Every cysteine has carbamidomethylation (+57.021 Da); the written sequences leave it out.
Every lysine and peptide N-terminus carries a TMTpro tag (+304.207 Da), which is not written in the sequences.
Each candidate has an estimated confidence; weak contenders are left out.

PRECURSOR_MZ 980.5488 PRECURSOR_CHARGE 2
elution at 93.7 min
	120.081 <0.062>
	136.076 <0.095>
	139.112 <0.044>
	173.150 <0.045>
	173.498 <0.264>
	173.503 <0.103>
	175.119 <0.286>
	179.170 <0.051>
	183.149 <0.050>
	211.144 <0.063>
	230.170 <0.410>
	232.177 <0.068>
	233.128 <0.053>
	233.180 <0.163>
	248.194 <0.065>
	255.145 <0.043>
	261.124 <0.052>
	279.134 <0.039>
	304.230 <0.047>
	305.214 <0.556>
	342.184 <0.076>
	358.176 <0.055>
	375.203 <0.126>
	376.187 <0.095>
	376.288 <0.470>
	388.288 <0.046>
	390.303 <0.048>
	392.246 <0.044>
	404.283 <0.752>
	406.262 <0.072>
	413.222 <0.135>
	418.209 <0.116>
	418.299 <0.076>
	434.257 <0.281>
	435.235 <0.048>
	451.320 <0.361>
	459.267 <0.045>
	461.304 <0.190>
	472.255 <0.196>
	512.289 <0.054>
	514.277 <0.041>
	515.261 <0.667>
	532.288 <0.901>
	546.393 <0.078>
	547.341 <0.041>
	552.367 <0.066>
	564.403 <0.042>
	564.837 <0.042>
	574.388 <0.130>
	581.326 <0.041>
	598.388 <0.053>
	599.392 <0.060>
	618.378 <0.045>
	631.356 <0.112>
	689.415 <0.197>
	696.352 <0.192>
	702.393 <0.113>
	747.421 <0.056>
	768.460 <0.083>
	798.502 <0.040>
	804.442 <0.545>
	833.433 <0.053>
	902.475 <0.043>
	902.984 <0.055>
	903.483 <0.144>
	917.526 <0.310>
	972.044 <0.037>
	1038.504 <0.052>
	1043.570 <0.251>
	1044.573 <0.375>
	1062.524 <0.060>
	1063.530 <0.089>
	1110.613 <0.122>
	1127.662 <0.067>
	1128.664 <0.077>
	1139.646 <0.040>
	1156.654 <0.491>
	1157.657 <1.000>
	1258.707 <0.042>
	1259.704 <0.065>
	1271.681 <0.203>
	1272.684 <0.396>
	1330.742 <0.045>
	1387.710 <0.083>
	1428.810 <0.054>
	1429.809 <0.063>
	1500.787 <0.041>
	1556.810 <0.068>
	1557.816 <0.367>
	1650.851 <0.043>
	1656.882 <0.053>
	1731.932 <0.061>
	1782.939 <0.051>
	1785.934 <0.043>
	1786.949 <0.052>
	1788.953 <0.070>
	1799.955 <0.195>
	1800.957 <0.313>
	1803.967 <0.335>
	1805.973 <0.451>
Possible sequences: {"VGLDDLPLMAVPPYR": 0.99}
Mods: only the fixed ones; Molecular formula: C84[13C]7H147N19[15N]2O24S; Intensity explained: 48%; Protein: Tetratricopeptide repeat protein 7B (Ttc7b, A0A8I6A7F1); Protein positions: 123-137; Species: Rattus norvegicus; Neutral mass: 1959.083 Da
Annotated peaks: y4 at 532.288, b1 at 404.283, y4-NH3 at 515.261, intact tag at 305.214, b5 at 804.442, y10 at 1156.654, a1 at 376.288, b6 at 917.526, y1 at 175.119, y9 at 1043.570, y11 at 1271.681, b4 at 689.415, b2 at 461.304, internal PLMA at 413.222, b3 at 574.388, y3-NH3 at 418.209, y6 at 702.393, y5 at 631.356, immonium Y at 136.076, a3 at 546.393, b8 M+1 at 1128.664, internal PLM at 342.184, y14 at 1556.810, b8 at 1127.662, b9 M+1 at 1259.704, b11 M+1 at 1429.809, internal LP at 211.144, internal PPY at 358.176, internal PLMAV at 512.289, b11 at 1428.810, y7 at 833.433, internal PY-CO at 233.128, internal PY at 261.124, internal LP-CO at 183.149, y3 at 435.235, b9 at 1258.707, y4-H2O at 514.277, p-NH3(2+) at 972.044
Probable co-eluting peptide: ELAEAEDVSIFK, charge 2, m/z 980.05; its peaks: y1 at 451.320, b2 at 547.341, y2 at 598.388, b3 at 618.378, b4 at 747.421, y4 at 798.502, b7 at 1062.524

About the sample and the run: Sampled organism(s): Rattus norvegicus. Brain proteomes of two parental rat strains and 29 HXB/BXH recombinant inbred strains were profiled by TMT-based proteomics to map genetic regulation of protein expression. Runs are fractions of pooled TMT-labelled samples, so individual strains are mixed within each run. Experimental condition: material: whole brain. The protease here was trypsin. Acquired on Orbitrap Fusion with HCD.